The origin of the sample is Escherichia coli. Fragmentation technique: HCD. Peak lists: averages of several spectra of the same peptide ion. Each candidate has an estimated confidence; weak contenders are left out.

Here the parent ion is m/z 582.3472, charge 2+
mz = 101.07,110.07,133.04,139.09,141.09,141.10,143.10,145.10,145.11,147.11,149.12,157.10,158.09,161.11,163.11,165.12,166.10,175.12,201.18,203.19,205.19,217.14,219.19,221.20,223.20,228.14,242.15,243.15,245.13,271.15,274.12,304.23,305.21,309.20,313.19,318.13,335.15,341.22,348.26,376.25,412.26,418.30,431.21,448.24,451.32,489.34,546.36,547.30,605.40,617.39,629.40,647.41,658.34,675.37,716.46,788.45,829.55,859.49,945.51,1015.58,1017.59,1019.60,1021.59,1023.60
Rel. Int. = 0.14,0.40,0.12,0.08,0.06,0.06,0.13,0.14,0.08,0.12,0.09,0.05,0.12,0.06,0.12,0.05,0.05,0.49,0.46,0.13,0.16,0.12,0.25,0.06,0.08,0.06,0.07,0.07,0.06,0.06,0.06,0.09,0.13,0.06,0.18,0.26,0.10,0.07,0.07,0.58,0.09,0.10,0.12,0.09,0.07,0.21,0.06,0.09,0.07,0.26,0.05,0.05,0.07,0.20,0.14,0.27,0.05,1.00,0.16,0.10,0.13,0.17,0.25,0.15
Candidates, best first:
1. (itraq8)-AIQVLC(cam)R: near certain
Modified residues: an iTRAQ 8-plex tag on the N-terminus and carbamidomethylation on C6
Explained intensity: 38%
Taxon: Escherichia coli
Fragment assignments: 376.25 is b1; 175.12 is y1; 788.45 is y6; 617.39 is b3; 318.13 is y2-NH3; 489.34 is b2; 675.37 is y5; 716.46 is b4; 101.07 is immonium Q; 305.21 is cleaved tag; 158.09 is y1-NH3; 133.04 is immonium C(cam); 431.21 is y3-NH3; 335.15 is y2; 448.24 is y3; 547.30 is y4; 658.34 is y5-NH3; 348.26 is a1; 341.22 is int. IQV; 829.55 is b5